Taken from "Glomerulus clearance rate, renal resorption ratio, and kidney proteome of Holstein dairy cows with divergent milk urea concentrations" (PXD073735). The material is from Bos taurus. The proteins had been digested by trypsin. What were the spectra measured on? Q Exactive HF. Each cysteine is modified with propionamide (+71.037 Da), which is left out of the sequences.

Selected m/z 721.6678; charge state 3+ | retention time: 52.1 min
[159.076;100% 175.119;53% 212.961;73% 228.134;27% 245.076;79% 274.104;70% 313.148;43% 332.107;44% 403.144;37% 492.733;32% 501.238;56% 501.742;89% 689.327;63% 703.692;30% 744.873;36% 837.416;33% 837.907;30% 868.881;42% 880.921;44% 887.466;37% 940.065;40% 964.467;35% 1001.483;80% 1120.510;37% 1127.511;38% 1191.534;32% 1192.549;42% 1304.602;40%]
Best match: SADESGQALLAAGH(+15.99)YASDEVR (long shot, 35%); else something else (likely, 65%)
Labelled peaks:
[159.076;100%(b2) 175.119;53%(y1) 212.961;73%(n/a) 228.134;27%(n/a) 245.076;79%(n/a) 274.104;70%(b3) 313.148;43%(n/a) 332.107;44%(internal DES) 403.144;37%(b4) 492.733;32%(n/a) 501.238;56%(y4-NH3) 501.742;89%(n/a) 689.327;63%(n/a) 703.692;30%(n/a) 744.873;36%(y14 2+) 837.416;33%(y16 2+) 837.907;30%(n/a) 868.881;42%(n/a) 880.921;44%(y17 2+) 887.466;37%(n/a) 940.065;40%(n/a) 964.467;35%(n/a) 1001.483;80%(n/a) 1120.510;37%(y10) 1127.511;38%(n/a) 1191.534;32%(y11) 1192.549;42%(n/a) 1304.602;40%(y12)]